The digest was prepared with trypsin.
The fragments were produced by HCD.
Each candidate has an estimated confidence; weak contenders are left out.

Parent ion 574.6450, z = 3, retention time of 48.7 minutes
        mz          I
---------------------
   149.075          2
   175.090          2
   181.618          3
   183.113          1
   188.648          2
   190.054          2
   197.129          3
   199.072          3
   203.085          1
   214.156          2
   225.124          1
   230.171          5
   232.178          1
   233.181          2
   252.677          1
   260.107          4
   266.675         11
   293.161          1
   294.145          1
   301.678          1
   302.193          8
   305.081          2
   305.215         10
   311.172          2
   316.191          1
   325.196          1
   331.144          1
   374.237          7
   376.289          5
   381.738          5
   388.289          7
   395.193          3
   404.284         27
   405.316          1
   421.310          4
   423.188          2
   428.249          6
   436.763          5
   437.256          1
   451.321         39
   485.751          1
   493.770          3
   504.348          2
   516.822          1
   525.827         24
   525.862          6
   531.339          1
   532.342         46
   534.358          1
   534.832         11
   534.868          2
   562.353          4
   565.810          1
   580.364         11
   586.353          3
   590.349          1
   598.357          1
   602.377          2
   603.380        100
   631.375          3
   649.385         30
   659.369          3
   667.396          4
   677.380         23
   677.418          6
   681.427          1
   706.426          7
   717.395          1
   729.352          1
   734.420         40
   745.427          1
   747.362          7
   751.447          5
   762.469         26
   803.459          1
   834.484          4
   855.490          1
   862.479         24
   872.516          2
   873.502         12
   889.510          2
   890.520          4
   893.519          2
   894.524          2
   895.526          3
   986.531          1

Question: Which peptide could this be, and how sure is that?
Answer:
1. [+304.2071]-VQAMQIS[+79.9663]EK[+304.2071] - 0.99

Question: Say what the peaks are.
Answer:
* 175.090 = int. AM-CO
* 203.085 = int. AM
* 260.107 = int. MQ
* 305.215 = tag ion
* 325.196 = y3-H3PO4^2
* 331.144 = int. QAM
* 376.289 = a1
* 381.738 = y4-H3PO4^2
* 404.284 = b1
* 451.321 = y1
* 485.751 = y5-H2O^2
* 504.348 = a2
* 532.342 = b2
* 562.353 = y2-H2O
* 580.364 = y2
* 586.353 = b3-NH3
* 603.380 = b3
* 649.385 = y3-H3PO4
* 706.426 = a4
* 717.395 = b4-NH3
* 729.352 = y3-H2O
* 734.420 = b4
* 747.362 = y3
* 762.469 = y4-H3PO4
* 834.484 = a5
* 862.479 = b5
* 890.520 = y5-H3PO4